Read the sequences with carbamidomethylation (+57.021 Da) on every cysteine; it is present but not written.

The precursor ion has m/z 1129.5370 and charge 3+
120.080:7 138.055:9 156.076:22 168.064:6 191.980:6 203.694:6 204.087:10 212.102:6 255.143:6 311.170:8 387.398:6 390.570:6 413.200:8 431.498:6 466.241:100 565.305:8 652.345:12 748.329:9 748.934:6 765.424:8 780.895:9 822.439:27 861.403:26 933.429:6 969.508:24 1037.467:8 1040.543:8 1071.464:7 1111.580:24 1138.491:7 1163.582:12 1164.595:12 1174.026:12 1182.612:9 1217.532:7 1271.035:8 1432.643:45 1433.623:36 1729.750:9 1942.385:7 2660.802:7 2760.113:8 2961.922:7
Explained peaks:
156.076	y1 +H
255.143	y2 +V
466.241	y4 +PN
565.305	y5 +V
652.345	y6 +S
765.424	y7 +L
822.439	y8 +G
969.508	y9 +F
1040.543	y10 +A
1111.580	y11 +A
1182.612	y12 +A
748.329	b6
861.403	b7 +L
1217.532	b11
1432.643	b13 +SQ
1037.467	b19++
1138.491	b21++ +MA
1174.026	b22++ +A
1164.595	y12-H2O
212.102	internal-PN
311.170	internal-VPN
413.200	internal-DLPS
120.080	imm. F
Peptide call: DYTRPDLPSGDSQPSLDQTMAAAFGLSVPNVH
Assignment confidence: very high
Modified residues: none; Calculated monoisotopic mass: 3385.5885 Da; Error: +0.2 ppm; Backbone bonds with an ion: 16 of 31; Observed mass: 3385.589 Da

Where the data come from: Source organism: Homo sapiens. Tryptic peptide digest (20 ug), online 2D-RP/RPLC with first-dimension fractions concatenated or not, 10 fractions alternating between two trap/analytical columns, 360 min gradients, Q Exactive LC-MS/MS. Recorded for this sample: fraction: 03. Fragmentation | HCD.